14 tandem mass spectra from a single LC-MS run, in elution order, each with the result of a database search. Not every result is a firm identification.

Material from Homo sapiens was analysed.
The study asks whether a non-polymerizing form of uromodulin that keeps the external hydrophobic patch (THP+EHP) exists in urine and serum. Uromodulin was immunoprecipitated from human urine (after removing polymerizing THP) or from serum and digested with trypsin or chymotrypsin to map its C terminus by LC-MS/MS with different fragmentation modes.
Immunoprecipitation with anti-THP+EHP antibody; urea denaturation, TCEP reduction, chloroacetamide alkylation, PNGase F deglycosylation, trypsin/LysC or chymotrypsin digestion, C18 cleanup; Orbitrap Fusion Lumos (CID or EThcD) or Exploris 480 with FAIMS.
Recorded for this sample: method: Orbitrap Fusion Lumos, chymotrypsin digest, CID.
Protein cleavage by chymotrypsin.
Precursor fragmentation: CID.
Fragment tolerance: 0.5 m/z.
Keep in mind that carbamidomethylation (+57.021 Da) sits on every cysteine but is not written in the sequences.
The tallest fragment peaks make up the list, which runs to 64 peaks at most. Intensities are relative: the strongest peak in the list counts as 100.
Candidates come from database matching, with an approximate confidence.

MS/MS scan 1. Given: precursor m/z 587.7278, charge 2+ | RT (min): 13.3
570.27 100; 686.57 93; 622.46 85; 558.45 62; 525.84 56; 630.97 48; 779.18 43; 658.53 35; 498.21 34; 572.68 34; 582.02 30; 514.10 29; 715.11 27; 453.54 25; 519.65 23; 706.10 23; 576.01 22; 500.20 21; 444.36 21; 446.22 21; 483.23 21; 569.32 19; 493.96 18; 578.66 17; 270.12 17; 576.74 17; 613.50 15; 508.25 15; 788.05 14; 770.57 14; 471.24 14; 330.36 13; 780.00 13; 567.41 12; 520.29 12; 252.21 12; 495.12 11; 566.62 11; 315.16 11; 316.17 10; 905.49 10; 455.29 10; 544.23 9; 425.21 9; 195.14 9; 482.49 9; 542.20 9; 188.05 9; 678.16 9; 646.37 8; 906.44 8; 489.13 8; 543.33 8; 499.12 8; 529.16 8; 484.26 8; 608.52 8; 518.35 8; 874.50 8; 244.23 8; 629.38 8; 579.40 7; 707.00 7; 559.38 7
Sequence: no peptide assigned

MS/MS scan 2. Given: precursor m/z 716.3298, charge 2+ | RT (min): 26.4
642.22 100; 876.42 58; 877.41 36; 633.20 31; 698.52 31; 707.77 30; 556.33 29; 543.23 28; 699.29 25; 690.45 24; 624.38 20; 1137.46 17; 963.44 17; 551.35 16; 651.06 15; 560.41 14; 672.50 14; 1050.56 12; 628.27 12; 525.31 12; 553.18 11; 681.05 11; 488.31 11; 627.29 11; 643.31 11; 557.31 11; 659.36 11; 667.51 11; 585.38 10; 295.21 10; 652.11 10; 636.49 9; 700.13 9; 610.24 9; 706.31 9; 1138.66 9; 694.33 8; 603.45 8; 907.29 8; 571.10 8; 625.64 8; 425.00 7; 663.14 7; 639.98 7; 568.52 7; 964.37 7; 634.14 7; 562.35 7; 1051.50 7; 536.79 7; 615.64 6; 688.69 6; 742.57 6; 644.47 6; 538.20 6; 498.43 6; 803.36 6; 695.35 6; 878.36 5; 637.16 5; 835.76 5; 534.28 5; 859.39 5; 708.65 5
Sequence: SCRASQSVSSSYL [probable]
Chemical formula: C57H94N18O23S
Calculated monoisotopic mass: 1430.6460 Da
Precursor mass error: -0.7 ppm
Bond coverage: 7 of 12
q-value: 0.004
Stretches of unproven order: S1-S5, S7-V8
Peak annotations:
642.22 100 "unassigned"; 876.42 58 "b8"; 877.41 36 "b8 iso1"; 633.20 31 "unassigned"; 698.52 31 "unassigned"; 707.77 30 "precursor-H2O^2+"; 556.33 29 "y5"; 543.23 28 "unassigned"; 699.29 25 "unassigned"; 690.45 24 "b6"; 624.38 20 "unassigned"; 1137.46 17 "b11"; 963.44 17 "b9"; 551.35 16 "unassigned"; 651.06 15 "b12^2+"; 560.41 14 "unassigned"; 672.50 14 "unassigned"; 1050.56 12 "b10"; 628.27 12 "unassigned"; 525.31 12 "unassigned"; 553.18 11 "unassigned"; 681.05 11 "unassigned"; 488.31 11 "unassigned"; 627.29 11 "unassigned"; 643.31 11 "unassigned"; 557.31 11 "y5 iso1"; 659.36 11 "unassigned"; 667.51 11 "unassigned"; 585.38 10 "unassigned"; 295.21 10 "y2"; 652.11 10 "unassigned"; 636.49 9 "unassigned"; 700.13 9 "unassigned"; 610.24 9 "unassigned"; 706.31 9 "unassigned"; 1138.66 9 "b11 iso1"; 694.33 8 "unassigned"; 603.45 8 "unassigned"; 907.29 8 "unassigned"; 571.10 8 "unassigned"; 625.64 8 "unassigned"; 425.00 7 "unassigned"; 663.14 7 "unassigned"; 639.98 7 "unassigned"; 568.52 7 "unassigned"; 964.37 7 "b9 iso1"; 634.14 7 "unassigned"; 562.35 7 "b5"; 1051.50 7 "b10 iso1"; 536.79 7 "unassigned"; 615.64 6 "unassigned"; 688.69 6 "unassigned"; 742.57 6 "unassigned"; 644.47 6 "unassigned"; 538.20 6 "y5-H2O"; 498.43 6 "unassigned"; 803.36 6 "unassigned"; 695.35 6 "unassigned"; 878.36 5 "unassigned"; 637.16 5 "unassigned"; 835.76 5 "unassigned"; 534.28 5 "a5"; 859.39 5 "b8-NH3"; 708.65 5 "unassigned"

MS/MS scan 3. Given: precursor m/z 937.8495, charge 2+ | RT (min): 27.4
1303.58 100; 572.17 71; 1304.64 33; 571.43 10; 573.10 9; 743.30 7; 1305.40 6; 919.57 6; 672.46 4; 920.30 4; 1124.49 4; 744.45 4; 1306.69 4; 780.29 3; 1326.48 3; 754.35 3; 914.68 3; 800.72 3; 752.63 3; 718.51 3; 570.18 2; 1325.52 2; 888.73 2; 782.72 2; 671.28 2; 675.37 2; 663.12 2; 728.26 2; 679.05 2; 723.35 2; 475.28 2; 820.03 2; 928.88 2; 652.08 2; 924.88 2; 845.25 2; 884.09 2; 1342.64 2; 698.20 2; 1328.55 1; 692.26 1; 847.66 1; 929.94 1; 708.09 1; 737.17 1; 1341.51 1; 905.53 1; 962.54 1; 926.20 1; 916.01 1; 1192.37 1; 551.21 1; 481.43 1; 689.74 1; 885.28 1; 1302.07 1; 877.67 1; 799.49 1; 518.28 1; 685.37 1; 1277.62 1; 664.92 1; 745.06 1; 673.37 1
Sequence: no confident match

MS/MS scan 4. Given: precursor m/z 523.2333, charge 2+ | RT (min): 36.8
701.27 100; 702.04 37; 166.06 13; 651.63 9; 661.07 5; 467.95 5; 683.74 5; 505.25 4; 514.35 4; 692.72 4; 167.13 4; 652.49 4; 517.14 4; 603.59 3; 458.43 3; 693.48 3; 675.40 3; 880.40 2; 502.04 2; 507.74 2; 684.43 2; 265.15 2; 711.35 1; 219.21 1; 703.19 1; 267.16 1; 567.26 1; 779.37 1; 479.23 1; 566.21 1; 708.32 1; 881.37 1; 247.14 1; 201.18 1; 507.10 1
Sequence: GGGYGSTQATF [probable]
Chemical formula: C45H64N12O17
Calculated monoisotopic mass: 1044.4512 Da
Precursor mass error: +0.8 ppm
Bond coverage: 4 of 10
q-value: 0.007
Stretches of unproven order: G1-S6, T7-Q8
Peak annotations:
701.27 100 "unassigned"; 702.04 37 "unassigned"; 166.06 13 "y1"; 651.63 9 "unassigned"; 661.07 5 "unassigned"; 467.95 5 "unassigned"; 683.74 5 "unassigned"; 505.25 4 "unassigned"; 514.35 4 "precursor-H2O^2+"; 692.72 4 "unassigned"; 167.13 4 "unassigned"; 652.49 4 "unassigned"; 517.14 4 "unassigned"; 603.59 3 "unassigned"; 458.43 3 "unassigned"; 693.48 3 "unassigned"; 675.40 3 "unassigned"; 880.40 2 "b10"; 502.04 2 "unassigned"; 507.74 2 "unassigned"; 684.43 2 "unassigned"; 265.15 2 "unassigned"; 711.35 1 "unassigned"; 219.21 1 "unassigned"; 703.19 1 "unassigned"; 267.16 1 "y2"; 567.26 1 "unassigned"; 779.37 1 "b9"; 479.23 1 "b6"; 566.21 1 "unassigned"; 708.32 1 "b8"; 881.37 1 "b10 iso1"; 247.14 1 "unassigned"; 201.18 1 "unassigned"; 507.10 1 "unassigned"

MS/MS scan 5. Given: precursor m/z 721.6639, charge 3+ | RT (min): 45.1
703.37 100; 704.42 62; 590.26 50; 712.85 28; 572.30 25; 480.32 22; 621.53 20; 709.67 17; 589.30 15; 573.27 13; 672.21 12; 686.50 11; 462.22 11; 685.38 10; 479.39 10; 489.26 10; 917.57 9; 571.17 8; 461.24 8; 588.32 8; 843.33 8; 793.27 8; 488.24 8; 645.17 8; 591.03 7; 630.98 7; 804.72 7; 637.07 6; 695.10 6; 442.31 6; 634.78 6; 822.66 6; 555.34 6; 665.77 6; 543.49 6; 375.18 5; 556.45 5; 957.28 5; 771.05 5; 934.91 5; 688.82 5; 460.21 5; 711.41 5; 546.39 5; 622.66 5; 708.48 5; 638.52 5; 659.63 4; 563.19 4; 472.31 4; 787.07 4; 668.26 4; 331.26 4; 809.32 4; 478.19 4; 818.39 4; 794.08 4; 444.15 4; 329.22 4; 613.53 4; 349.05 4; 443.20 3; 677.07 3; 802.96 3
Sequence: unidentified

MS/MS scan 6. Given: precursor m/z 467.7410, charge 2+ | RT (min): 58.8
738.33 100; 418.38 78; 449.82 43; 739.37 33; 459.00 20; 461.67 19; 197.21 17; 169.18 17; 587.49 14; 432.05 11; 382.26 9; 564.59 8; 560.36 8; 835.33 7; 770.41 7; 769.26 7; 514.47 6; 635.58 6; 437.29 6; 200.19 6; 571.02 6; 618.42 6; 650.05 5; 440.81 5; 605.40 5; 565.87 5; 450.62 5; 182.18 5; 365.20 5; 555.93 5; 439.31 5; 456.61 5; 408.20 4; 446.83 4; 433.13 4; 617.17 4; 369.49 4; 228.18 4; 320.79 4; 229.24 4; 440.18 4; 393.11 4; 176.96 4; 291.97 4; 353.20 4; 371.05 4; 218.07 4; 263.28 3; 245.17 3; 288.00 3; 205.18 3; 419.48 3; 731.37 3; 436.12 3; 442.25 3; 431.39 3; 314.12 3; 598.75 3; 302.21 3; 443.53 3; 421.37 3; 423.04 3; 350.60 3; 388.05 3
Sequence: unidentified

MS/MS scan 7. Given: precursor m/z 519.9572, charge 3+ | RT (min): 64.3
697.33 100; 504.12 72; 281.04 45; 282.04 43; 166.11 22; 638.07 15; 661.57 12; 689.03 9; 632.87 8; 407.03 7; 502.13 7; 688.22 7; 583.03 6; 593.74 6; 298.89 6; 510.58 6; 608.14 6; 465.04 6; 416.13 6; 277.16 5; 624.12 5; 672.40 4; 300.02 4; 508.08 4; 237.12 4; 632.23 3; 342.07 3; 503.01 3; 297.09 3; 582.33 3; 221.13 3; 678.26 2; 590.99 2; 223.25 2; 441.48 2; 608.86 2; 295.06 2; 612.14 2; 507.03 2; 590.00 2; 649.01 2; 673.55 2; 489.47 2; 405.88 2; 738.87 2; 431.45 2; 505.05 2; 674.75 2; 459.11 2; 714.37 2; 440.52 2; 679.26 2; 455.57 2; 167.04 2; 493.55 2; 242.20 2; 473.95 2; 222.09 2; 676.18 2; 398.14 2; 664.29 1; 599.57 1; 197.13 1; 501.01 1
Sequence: no reliable match

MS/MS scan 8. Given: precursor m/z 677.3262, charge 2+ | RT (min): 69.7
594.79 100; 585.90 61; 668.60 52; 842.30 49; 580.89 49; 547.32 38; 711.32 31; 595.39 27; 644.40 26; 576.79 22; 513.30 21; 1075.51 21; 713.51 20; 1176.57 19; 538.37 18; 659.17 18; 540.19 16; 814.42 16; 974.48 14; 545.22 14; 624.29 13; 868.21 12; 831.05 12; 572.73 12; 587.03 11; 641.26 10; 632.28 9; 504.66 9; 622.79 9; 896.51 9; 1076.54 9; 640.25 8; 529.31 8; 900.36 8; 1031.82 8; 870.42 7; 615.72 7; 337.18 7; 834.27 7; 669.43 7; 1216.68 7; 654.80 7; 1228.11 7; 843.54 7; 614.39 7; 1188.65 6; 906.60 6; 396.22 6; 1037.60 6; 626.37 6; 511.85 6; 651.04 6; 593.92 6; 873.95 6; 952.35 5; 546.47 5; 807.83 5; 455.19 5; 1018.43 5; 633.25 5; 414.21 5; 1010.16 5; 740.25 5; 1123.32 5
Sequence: GGEDVRVTCTLF [confident]
Chemical formula: C57H92N16O20S
Calculated monoisotopic mass: 1352.6395 Da
Precursor mass error: -1.2 ppm
Bond coverage: 7 of 11
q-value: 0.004
Stretches of unproven order: G1-V5
Peak annotations:
594.79 100 "b11^2+"; 585.90 61 "unassigned"; 668.60 52 "precursor-H2O^2+"; 842.30 49 "unassigned"; 580.89 49 "unassigned"; 547.32 38 "unassigned"; 711.32 31 "unassigned"; 595.39 27 "unassigned"; 644.40 26 "unassigned"; 576.79 22 "unassigned"; 513.30 21 "unassigned"; 1075.51 21 "b10"; 713.51 20 "b7"; 1176.57 19 "unassigned"; 538.37 18 "b10^2+"; 659.17 18 "unassigned"; 540.19 16 "y4"; 814.42 16 "b8"; 974.48 14 "b9"; 545.22 14 "unassigned"; 624.29 13 "y5-NH3"; 868.21 12 "unassigned"; 831.05 12 "unassigned"; 572.73 12 "unassigned"; 587.03 11 "unassigned"; 641.26 10 "y5"; 632.28 9 "unassigned"; 504.66 9 "unassigned"; 622.79 9 "unassigned"; 896.51 9 "y7"; 1076.54 9 "b10 iso1"; 640.25 8 "unassigned"; 529.31 8 "unassigned"; 900.36 8 "unassigned"; 1031.82 8 "unassigned"; 870.42 7 "unassigned"; 615.72 7 "unassigned"; 337.18 7 "unassigned"; 834.27 7 "unassigned"; 669.43 7 "unassigned"; 1216.68 7 "unassigned"; 654.80 7 "unassigned"; 1228.11 7 "unassigned"; 843.54 7 "unassigned"; 614.39 7 "b6"; 1188.65 6 "b11"; 906.60 6 "unassigned"; 396.22 6 "unassigned"; 1037.60 6 "unassigned"; 626.37 6 "unassigned"; 511.85 6 "unassigned"; 651.04 6 "unassigned"; 593.92 6 "unassigned"; 873.95 6 "unassigned"; 952.35 5 "unassigned"; 546.47 5 "unassigned"; 807.83 5 "unassigned"; 455.19 5 "unassigned"; 1018.43 5 "unassigned"; 633.25 5 "unassigned"; 414.21 5 "unassigned"; 1010.16 5 "unassigned"; 740.25 5 "unassigned"; 1123.32 5 "unassigned"

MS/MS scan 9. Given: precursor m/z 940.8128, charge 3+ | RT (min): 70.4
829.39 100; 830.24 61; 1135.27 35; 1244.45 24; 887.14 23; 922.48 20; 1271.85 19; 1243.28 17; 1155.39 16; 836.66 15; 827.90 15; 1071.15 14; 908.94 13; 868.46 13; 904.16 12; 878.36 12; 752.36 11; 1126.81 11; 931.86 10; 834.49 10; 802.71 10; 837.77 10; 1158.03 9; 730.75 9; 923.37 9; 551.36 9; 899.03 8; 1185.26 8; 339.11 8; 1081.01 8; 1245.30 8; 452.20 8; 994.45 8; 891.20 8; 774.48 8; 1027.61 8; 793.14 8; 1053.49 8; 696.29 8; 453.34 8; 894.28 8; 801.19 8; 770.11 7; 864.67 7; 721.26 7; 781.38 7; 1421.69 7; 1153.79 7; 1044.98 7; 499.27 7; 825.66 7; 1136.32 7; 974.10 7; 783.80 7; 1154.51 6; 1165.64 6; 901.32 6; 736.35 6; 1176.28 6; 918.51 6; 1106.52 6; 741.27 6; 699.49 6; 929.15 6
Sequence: not identified

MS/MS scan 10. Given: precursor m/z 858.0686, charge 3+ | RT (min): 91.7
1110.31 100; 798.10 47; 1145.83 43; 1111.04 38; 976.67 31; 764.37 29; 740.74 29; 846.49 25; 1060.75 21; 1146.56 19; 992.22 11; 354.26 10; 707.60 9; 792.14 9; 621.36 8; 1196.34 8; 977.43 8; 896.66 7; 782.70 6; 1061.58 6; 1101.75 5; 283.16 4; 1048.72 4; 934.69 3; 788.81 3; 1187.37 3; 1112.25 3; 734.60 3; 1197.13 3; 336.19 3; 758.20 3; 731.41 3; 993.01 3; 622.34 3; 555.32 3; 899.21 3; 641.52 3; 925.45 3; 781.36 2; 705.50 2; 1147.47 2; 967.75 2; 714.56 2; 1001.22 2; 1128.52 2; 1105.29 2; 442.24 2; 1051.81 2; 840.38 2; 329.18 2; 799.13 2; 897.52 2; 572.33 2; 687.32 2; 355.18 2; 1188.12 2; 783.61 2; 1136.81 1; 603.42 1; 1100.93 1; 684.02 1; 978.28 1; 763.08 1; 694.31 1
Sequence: QGCLLDACQVQGHPGGLCPAVATY [probable]
Chemical formula: C108H170N32O35S3
Calculated monoisotopic mass: 2571.1668 Da
Precursor mass error: +6.7 ppm
Bond coverage: 10 of 23
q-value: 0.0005
Stretches of unproven order: Q1-L5, D6-A7, C8-V10, Q11-H13, P14-L17, P19-A20
Peak annotations:
1110.31 100 "b21^2+"; 798.10 47 "unassigned"; 1145.83 43 "b22^2+"; 1111.04 38 "unassigned"; 976.67 31 "b18^2+"; 764.37 29 "y15^2+ or y7-NH3"; 740.74 29 "unassigned"; 846.49 25 "unassigned"; 1060.75 21 "b20^2+"; 1146.56 19 "unassigned"; 992.22 11 "y19-H2O^2+"; 354.26 10 "y3"; 707.60 9 "unassigned"; 792.14 9 "unassigned"; 621.36 8 "y6"; 1196.34 8 "b23^2+"; 977.43 8 "unassigned"; 896.66 7 "b17^2+"; 782.70 6 "unassigned"; 1061.58 6 "unassigned"; 1101.75 5 "unassigned"; 283.16 4 "y2"; 1048.72 4 "unassigned"; 934.69 3 "unassigned"; 788.81 3 "unassigned"; 1187.37 3 "unassigned"; 1112.25 3 "unassigned"; 734.60 3 "b13^2+"; 1197.13 3 "unassigned"; 336.19 3 "y3-H2O"; 758.20 3 "b7"; 731.41 3 "unassigned"; 993.01 3 "unassigned"; 622.34 3 "y6 iso1"; 555.32 3 "b5-NH3"; 899.21 3 "unassigned"; 641.52 3 "unassigned"; 925.45 3 "unassigned"; 781.36 2 "y7"; 705.50 2 "unassigned"; 1147.47 2 "unassigned"; 967.75 2 "unassigned"; 714.56 2 "y14^2+"; 1001.22 2 "y19^2+"; 1128.52 2 "b10-NH3"; 1105.29 2 "unassigned"; 442.24 2 "b4-NH3"; 1051.81 2 "unassigned"; 840.38 2 "unassigned"; 329.18 2 "unassigned"; 799.13 2 "unassigned"; 897.52 2 "unassigned"; 572.33 2 "unassigned"; 687.32 2 "unassigned"; 355.18 2 "y3 iso1"; 1188.12 2 "unassigned"; 783.61 2 "unassigned"; 1136.81 1 "unassigned"; 603.42 1 "unassigned"; 1100.93 1 "unassigned"; 684.02 1 "unassigned"; 978.28 1 "unassigned"; 763.08 1 "unassigned"; 694.31 1 "unassigned"

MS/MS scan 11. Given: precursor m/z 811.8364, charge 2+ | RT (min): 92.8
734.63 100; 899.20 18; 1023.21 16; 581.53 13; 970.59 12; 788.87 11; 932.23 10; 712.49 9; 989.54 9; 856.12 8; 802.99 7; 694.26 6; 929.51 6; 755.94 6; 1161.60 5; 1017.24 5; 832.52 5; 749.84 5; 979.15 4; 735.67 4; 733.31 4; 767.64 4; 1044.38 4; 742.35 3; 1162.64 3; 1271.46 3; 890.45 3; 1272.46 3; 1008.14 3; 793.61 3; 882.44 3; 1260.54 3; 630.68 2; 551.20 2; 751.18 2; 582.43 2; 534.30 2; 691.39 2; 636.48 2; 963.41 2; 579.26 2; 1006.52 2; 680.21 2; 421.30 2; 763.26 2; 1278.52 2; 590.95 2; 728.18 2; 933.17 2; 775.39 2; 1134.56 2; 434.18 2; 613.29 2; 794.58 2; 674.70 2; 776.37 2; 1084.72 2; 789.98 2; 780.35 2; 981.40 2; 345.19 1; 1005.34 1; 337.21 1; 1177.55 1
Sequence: TMTNMDPVDTATYY [probable]
Chemical formula: C69H103N15O26S2
Calculated monoisotopic mass: 1621.6640 Da
Precursor mass error: -3.5 ppm
Bond coverage: 4 of 13
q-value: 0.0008
Stretches of unproven order: T1-M5, D9-Y14
Peak annotations:
734.63 100 "unassigned"; 899.20 18 "unassigned"; 1023.21 16 "unassigned"; 581.53 13 "unassigned"; 970.59 12 "unassigned"; 788.87 11 "unassigned"; 932.23 10 "unassigned"; 712.49 9 "unassigned"; 989.54 9 "unassigned"; 856.12 8 "unassigned"; 802.99 7 "precursor-H2O^2+"; 694.26 6 "b6"; 929.51 6 "y8"; 755.94 6 "unassigned"; 1161.60 5 "unassigned"; 1017.24 5 "unassigned"; 832.52 5 "y7"; 749.84 5 "unassigned"; 979.15 4 "unassigned"; 735.67 4 "unassigned"; 733.31 4 "y6"; 767.64 4 "unassigned"; 1044.38 4 "y9"; 742.35 3 "unassigned"; 1162.64 3 "unassigned"; 1271.46 3 "y11-H2O"; 890.45 3 "b8"; 1272.46 3 "unassigned"; 1008.14 3 "unassigned"; 793.61 3 "unassigned"; 882.44 3 "unassigned"; 1260.54 3 "b12-H2O"; 630.68 2 "unassigned"; 551.20 2 "a5"; 751.18 2 "unassigned"; 582.43 2 "unassigned"; 534.30 2 "unassigned"; 691.39 2 "unassigned"; 636.48 2 "unassigned"; 963.41 2 "unassigned"; 579.26 2 "b5"; 1006.52 2 "unassigned"; 680.21 2 "unassigned"; 421.30 2 "unassigned"; 763.26 2 "unassigned"; 1278.52 2 "unassigned"; 590.95 2 "unassigned"; 728.18 2 "unassigned"; 933.17 2 "unassigned"; 775.39 2 "unassigned"; 1134.56 2 "unassigned"; 434.18 2 "unassigned"; 613.29 2 "unassigned"; 794.58 2 "unassigned"; 674.70 2 "unassigned"; 776.37 2 "unassigned"; 1084.72 2 "unassigned"; 789.98 2 "unassigned"; 780.35 2 "unassigned"; 981.40 2 "unassigned"; 345.19 1 "unassigned"; 1005.34 1 "unassigned"; 337.21 1 "unassigned"; 1177.55 1 "unassigned"

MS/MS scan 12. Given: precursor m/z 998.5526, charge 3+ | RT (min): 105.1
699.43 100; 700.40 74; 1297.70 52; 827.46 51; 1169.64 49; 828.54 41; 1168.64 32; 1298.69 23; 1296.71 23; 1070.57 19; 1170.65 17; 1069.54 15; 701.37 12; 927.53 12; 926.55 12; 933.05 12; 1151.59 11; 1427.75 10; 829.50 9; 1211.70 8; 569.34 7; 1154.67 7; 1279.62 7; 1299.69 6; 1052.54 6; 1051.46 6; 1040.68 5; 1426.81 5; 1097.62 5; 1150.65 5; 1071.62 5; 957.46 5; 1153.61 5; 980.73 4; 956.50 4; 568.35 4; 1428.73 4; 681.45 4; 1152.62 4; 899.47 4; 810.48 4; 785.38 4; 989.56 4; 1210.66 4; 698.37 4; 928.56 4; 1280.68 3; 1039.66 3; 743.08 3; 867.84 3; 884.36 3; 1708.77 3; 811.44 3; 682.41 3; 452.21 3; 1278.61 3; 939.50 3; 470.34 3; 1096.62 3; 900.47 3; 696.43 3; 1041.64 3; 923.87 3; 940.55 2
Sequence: no reliable match

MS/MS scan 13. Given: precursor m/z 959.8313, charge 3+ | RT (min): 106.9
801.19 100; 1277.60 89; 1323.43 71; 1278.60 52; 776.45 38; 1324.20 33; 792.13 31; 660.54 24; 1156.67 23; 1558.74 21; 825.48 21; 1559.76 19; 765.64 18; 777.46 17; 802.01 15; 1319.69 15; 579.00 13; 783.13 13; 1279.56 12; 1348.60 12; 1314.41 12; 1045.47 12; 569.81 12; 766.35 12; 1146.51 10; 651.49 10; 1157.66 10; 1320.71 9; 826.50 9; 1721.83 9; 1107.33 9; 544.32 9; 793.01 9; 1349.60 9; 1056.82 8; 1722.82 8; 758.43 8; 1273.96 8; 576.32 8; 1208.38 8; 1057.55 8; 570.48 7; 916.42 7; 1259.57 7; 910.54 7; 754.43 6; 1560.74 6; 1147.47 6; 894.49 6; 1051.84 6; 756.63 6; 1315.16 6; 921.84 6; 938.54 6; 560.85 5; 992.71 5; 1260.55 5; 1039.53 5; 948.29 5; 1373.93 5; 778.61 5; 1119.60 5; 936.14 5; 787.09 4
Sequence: unknown

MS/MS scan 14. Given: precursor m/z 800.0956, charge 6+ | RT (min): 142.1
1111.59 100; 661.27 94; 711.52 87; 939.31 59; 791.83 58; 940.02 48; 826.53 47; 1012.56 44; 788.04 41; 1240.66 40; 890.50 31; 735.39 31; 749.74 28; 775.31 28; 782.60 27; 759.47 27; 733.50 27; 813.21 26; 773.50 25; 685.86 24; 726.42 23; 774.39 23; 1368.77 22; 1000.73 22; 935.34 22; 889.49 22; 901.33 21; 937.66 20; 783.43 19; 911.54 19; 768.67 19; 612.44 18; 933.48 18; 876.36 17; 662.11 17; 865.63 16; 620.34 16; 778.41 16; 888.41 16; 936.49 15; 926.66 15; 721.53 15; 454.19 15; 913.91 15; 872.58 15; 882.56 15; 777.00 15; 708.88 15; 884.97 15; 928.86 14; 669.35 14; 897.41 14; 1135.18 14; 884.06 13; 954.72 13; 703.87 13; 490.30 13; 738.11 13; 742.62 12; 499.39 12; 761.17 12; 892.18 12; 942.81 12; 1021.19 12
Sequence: no reliable match